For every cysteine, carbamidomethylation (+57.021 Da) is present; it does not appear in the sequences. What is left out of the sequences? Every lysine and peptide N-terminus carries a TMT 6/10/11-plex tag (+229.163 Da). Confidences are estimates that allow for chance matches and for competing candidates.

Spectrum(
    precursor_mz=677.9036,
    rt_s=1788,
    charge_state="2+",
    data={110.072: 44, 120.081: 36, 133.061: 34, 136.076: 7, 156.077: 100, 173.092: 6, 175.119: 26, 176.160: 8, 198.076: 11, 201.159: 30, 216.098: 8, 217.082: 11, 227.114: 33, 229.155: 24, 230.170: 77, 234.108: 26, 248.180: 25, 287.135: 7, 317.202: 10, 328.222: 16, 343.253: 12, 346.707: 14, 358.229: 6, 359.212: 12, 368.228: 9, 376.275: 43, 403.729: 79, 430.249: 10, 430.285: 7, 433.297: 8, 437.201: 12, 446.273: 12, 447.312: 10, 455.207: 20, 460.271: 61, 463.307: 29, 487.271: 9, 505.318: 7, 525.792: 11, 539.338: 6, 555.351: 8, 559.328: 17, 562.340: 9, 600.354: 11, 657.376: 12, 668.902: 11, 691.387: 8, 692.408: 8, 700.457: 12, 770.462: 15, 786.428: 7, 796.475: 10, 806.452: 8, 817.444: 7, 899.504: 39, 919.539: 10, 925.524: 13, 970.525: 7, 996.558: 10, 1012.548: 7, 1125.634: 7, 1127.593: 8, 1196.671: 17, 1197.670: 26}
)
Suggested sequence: LTDSAVYK (highly likely, 90%)
Theoretical neutral mass: 1353.7910 Da | Error: +1.2 ppm | Share of listed intensity explained: 16% | Neutral mass: 1353.793 Da | Order not shown by the fragments: T2-D3, S4-V6
Annotation: y1 at 376.275, y2 at 539.338, y5 at 796.475, y7 at 1012.548, b1 at 343.253, b3 at 559.328, precursor-H2O++ at 668.902, imm(Y) at 136.076, tag ion at 230.170

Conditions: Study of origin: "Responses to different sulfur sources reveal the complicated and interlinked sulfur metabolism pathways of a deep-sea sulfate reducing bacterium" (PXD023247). Sample: Oceanidesulfovibrio marinus. Experimental condition: run type: fraction series; strain: CS1; material: cells. The digesting enzyme was trypsin. How were the spectra acquired? On Q Exactive Plus, using HCD.